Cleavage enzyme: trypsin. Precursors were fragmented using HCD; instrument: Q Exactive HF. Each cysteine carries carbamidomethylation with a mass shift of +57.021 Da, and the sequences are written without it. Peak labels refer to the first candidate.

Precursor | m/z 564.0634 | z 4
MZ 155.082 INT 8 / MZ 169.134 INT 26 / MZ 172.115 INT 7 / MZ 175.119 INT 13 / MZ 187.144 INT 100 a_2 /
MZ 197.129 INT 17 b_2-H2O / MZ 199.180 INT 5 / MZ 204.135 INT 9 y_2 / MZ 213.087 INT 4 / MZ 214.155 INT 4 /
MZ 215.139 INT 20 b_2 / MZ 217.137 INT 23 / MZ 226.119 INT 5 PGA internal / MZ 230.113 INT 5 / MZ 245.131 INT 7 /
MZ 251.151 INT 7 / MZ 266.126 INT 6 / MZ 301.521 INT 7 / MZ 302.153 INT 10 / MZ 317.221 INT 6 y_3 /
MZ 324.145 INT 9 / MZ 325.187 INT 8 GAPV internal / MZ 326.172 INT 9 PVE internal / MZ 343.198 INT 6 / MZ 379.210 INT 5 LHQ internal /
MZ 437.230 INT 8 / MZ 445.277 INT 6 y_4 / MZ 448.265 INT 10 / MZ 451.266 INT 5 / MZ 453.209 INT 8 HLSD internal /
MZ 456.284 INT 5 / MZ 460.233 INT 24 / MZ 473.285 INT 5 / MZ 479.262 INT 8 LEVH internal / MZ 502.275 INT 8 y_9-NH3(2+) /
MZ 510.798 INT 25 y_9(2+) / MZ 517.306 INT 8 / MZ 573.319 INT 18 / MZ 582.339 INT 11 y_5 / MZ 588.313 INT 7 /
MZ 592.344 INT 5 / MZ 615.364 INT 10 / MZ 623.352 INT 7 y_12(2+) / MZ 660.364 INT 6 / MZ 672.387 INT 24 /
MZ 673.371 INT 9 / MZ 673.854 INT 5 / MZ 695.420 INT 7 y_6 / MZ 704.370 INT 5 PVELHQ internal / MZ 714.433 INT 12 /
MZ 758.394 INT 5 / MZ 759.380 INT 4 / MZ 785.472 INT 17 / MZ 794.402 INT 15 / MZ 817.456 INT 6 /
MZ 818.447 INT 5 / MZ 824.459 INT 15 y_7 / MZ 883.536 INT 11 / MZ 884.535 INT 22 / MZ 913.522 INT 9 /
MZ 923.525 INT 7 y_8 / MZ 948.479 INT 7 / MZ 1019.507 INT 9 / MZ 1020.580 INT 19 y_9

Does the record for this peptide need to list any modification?
Negative.

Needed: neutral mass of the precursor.
2252.224 Da, i.e. (m/z − 1.00728) × 4.

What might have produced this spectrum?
{"TLLEVHLSDPGAPVELHQLGK": "99%"}
Likely co-fragmented peptide: LTQLVLPGMR/2 at m/z 564.34, with y_1 175.119 | b_3 343.198 | b_4 456.284 | y_4 460.233 | y_5 573.319 | y_6 672.387 | y_7 785.472